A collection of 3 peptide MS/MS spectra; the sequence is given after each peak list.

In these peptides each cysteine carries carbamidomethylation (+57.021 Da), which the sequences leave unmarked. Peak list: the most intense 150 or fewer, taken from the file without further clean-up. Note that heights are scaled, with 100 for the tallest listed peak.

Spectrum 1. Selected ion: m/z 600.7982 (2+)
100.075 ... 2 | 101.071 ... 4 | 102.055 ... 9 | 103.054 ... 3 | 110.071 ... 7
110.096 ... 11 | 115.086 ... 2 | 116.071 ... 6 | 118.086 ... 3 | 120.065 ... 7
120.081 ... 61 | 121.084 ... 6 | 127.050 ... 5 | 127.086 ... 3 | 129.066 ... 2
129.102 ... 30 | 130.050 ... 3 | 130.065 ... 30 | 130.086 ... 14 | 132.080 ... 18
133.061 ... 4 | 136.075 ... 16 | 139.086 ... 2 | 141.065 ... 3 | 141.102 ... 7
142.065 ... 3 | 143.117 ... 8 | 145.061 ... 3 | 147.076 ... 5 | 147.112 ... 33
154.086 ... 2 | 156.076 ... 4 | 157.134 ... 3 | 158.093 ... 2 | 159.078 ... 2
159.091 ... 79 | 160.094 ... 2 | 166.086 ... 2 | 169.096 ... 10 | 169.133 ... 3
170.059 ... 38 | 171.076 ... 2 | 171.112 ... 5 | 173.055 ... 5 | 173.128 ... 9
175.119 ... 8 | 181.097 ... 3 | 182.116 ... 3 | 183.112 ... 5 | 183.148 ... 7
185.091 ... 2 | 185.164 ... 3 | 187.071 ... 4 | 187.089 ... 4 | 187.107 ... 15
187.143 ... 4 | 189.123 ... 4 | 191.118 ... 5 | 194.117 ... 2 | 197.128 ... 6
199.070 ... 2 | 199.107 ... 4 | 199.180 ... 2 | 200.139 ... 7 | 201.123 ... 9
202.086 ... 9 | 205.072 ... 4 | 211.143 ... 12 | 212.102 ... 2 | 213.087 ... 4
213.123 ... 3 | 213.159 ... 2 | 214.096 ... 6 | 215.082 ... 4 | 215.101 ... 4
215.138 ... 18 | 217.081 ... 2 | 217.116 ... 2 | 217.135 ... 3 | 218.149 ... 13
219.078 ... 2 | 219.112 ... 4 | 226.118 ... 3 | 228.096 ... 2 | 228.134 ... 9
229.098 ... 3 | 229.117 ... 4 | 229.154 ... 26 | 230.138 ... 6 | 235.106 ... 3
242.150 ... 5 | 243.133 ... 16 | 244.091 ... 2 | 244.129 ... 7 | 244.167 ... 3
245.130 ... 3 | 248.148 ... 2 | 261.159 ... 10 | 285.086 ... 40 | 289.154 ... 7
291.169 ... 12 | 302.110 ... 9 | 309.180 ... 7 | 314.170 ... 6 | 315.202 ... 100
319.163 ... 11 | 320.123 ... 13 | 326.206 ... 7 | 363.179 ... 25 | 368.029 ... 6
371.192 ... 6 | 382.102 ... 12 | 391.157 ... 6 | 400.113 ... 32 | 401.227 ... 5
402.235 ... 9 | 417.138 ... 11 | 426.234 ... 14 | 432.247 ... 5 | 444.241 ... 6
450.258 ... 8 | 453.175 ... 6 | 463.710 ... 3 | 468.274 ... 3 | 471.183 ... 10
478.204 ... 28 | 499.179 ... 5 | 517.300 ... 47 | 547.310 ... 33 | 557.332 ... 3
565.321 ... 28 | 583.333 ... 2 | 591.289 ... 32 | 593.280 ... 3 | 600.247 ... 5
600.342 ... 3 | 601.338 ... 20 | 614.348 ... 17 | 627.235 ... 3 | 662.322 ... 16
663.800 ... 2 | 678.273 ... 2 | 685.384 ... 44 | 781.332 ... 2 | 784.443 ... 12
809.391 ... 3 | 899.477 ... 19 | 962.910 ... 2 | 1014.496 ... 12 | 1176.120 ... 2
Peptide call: WDDVAGLEPAK
Conf.: 99%
Fragment assignments:
| m/z | ion |
|---|---|
| 315.202 | y3 |
| 159.091 | imm. W |
| 685.384 | y7 |
| 147.112 | y1 |
| 129.102 | y1-H2O |
| 899.477 | y9 |
| 614.348 | y6 |
| 426.234 | y4-H2O |
| 130.086 | y1-NH3 |
| 218.149 | y2 |
| 1014.496 | y10 |
| 784.443 | y8 |
| 417.138 | b3 |
| 302.110 | b2 |
| 228.134 | int(VAG) |
| 102.055 | imm. E |
| 201.123 | y2-NH3 |
| 200.139 | y2-H2O |
| 371.192 | int(AGLE) |
| 444.241 | y4 |
| 242.150 | int(AGL) |
| 557.332 | y5 |
| 160.094 | imm. W 13C |

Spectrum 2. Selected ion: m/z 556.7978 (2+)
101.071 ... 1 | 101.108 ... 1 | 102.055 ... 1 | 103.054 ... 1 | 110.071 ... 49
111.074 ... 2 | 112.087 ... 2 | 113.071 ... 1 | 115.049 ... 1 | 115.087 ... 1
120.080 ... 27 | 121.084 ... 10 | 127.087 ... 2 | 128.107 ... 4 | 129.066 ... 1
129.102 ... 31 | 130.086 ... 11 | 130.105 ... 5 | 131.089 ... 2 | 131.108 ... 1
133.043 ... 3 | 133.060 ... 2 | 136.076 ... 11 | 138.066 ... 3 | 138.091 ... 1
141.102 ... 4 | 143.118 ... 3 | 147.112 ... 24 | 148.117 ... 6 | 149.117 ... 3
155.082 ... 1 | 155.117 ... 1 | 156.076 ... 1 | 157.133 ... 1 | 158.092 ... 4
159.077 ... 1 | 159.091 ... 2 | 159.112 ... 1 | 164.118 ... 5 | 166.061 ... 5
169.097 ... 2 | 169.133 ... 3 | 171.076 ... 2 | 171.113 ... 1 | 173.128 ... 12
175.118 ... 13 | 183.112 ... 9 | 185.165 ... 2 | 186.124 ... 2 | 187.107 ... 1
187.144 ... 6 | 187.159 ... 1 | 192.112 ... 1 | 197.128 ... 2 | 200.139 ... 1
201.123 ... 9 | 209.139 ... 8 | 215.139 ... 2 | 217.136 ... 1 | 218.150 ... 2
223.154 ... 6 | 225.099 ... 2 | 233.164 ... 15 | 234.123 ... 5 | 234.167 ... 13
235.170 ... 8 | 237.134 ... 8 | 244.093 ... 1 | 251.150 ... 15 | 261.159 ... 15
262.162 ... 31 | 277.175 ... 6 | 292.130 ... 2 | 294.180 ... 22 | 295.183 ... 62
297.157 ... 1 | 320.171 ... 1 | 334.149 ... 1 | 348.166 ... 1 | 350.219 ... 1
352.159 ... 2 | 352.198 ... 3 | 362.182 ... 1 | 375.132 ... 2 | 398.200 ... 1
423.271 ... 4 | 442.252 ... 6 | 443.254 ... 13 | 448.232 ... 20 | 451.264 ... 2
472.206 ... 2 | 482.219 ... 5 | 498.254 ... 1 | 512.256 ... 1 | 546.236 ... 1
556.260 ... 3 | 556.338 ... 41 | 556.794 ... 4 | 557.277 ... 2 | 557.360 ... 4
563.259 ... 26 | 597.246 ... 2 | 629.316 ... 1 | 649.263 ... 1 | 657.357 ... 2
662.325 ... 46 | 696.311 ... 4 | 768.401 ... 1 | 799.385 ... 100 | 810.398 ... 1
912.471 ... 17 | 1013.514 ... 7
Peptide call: VTLHVDCLR
Conf.: 99%
Fragment assignments:
| m/z | ion |
|---|---|
| 799.385 | y6 |
| 110.071 | imm. H |
| 662.325 | y5 |
| 563.259 | y4 |
| 448.232 | y3 |
| 912.471 | y7 |
| 251.150 | int(LH) |
| 175.118 | y1 |
| 173.128 | a2 |
| 183.112 | b2-H2O |
| 201.123 | b2 |
| 209.139 | int(HV-CO) |
| 237.134 | int(HV) |
| 1013.514 | y8 |
| 187.144 | int(TL-CO) |
| 223.154 | int(LH-CO) |
| 423.271 | a4 |
| 158.092 | y1-NH3 |
| 556.794 | prec 2+ |
| 352.198 | int(TLH) |
| 133.043 | imm. C(cam) |
| 215.139 | int(TL) |
| 451.264 | b4 |
| 112.087 | imm. R-NH3 |
| 352.159 | int(HVD) |
| 375.132 | int(VDC) |
| 111.074 | imm. H 13C |
| 197.128 | int(TL-H2O) |
| 546.236 | y4-NH3 |
| 350.219 | int(LHV) |
| 498.254 | y8-H2O 2+ |

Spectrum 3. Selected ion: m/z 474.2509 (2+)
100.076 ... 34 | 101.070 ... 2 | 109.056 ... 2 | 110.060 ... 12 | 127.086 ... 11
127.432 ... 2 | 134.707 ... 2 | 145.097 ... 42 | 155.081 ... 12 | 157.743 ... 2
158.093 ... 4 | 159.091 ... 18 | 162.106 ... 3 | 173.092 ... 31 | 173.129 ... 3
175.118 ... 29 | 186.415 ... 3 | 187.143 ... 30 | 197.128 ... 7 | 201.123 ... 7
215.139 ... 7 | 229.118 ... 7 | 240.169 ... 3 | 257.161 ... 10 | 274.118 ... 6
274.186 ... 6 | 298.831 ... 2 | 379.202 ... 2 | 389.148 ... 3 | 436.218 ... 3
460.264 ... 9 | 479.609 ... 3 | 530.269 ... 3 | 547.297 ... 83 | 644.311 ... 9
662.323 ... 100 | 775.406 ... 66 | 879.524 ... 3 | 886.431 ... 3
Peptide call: ATLDSWVR
Conf.: 99%
Fragment assignments:
| m/z | ion |
|---|---|
| 662.323 | y5 |
| 547.297 | y4 |
| 775.406 | y6 |
| 145.097 | a2 |
| 173.092 | b2 |
| 187.143 | int(TL-CO) |
| 175.118 | y1 |
| 159.091 | imm. W |
| 155.081 | b2-H2O |
| 257.161 | y2-NH3 |
| 460.264 | y3 |
| 644.311 | y5-H2O |
| 201.123 | int(LD-CO) |
| 229.118 | int(LD) |
| 197.128 | int(TL-H2O) |
| 215.139 | int(TL) |
| 274.118 | int(SW) |
| 274.186 | y2 |
| 158.093 | y1-NH3 |
| 530.269 | y4-NH3 |
| 379.202 | y6-H2O 2+ |

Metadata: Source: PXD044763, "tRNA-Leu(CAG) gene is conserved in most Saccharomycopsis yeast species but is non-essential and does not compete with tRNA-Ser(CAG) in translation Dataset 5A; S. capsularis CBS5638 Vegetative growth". Sample: Saccharomycopsis capsularis. The study asks whether the tRNA-Leu(CAG) gene retained in Saccharomycopsis yeasts takes part in translation of CUG codons, which are normally read as serine. This dataset holds proteomics of S. capsularis strain CBS5638 grown vegetatively, with peptide fractions and a whole cell lysate analysed to check whether CUG sites are translated as Ser or Leu. Digestion enzyme: trypsin. Mass spectrometer used: Q Exactive. Where isotope peaks gave a fragment's charge, it was converted to its singly charged m/z.